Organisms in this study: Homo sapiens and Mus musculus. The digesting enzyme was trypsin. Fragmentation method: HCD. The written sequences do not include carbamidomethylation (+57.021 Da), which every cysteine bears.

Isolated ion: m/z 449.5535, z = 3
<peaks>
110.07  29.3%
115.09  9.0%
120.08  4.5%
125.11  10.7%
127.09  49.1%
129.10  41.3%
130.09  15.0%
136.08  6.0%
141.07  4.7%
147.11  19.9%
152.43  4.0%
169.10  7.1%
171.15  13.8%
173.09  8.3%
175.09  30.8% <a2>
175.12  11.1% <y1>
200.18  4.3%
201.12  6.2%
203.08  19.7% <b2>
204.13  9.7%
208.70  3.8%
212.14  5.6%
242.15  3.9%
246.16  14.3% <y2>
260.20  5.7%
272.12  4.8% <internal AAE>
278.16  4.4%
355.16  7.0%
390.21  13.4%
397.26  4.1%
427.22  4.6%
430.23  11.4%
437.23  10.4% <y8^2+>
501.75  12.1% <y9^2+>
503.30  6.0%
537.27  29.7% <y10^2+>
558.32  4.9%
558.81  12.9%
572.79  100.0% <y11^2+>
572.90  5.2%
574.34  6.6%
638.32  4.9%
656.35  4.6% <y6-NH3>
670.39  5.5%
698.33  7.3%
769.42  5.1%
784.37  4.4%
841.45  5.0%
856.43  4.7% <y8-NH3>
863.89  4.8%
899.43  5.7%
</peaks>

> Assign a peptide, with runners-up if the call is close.
* AMAAEAEAAREAR, probability 99%

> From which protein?
Stomatin (Stom, P54116, Mus musculus), residues 206 to 218.